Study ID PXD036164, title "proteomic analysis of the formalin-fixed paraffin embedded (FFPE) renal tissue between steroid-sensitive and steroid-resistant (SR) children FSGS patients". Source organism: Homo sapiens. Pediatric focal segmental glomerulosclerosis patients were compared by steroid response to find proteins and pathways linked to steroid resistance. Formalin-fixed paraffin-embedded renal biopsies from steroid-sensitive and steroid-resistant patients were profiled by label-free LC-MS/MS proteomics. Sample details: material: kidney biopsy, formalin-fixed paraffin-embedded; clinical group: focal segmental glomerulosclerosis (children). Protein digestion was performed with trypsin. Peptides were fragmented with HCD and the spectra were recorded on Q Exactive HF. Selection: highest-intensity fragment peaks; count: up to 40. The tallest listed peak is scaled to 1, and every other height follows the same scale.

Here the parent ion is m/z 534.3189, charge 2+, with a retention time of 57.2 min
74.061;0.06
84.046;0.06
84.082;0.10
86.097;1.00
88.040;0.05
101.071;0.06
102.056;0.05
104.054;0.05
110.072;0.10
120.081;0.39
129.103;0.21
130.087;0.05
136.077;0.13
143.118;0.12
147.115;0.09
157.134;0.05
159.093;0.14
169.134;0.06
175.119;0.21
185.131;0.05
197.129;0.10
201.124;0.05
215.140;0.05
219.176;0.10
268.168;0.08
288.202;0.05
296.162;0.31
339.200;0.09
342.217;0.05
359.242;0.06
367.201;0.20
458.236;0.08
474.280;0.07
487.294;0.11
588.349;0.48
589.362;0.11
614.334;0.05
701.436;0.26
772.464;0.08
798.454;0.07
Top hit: [Gln->pyro-Glu]-QLAALTQAIR
Reliability: secure
PTMs: cyclisation to pyroglutamate on the N-terminus
Elemental formula: C47H82N14O14
Calculated mass: 1066.6135 Da
Matched intensity: 61%
Cleavages seen: 7 of 9
Species: Homo sapiens
Observed mass: 1066.623 Da
Residues the ladder does not order: Q1-A3
Matched peaks:
  74.061 imm(T)
  84.046 a1
  86.097 imm(L/I)
  101.071 imm(Q)
  157.134 internal LA-CO
  175.119 y1
  185.131 internal LA
  197.129 a2
  215.140 internal LT
  268.168 a3
  288.202 y2
  296.162 b3
  342.217 y3-NH3
  359.242 y3
  367.201 b4
  487.294 y4
  588.349 y5
  701.436 y6
  772.464 y7